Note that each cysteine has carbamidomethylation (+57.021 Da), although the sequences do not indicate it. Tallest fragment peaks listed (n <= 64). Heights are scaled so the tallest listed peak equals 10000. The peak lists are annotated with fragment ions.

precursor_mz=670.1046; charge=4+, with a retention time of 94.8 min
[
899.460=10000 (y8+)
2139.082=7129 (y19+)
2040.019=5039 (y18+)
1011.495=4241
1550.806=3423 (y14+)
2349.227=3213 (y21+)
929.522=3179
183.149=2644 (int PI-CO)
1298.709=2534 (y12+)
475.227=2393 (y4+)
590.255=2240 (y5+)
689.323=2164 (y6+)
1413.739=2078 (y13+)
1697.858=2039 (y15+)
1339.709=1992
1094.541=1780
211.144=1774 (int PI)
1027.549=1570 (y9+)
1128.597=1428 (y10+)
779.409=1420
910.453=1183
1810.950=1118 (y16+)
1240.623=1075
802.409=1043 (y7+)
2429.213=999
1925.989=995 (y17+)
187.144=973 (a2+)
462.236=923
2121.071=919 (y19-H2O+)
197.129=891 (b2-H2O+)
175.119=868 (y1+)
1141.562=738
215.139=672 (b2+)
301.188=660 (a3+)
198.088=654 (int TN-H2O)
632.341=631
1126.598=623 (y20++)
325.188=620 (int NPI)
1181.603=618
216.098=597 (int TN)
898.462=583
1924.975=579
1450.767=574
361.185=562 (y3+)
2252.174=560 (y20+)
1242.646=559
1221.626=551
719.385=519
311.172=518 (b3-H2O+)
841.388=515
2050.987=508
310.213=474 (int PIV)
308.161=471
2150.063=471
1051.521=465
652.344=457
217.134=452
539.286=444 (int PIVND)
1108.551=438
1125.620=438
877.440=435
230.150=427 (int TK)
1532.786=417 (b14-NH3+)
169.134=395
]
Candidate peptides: {"ITNPIVNDLFHDGLTKPLVN(deam)NADR": 0.95}
Monoisotopic mass: 2676.3871 Da
Explained intensity: 70%
Cleavages seen: 20 of 23
Source protein: Amine oxidase domain-containing protein (g.27989, A0A1B6H337)
Residues: 146-169
Residues whose order the peaks leave open: I1-T2, G13-L14, A22-D23

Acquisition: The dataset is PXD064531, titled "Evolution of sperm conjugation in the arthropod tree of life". Recorded for this sample: organism: Cuerna striata; material: spermatostyles (pooled from several males); extract: SDS-PAGE gel slice, in-gel tryptic digest; fraction: gel slice 3. The protein sample was treated with trypsin for digestion. The spectra were recorded on Orbitrap Fusion Lumos.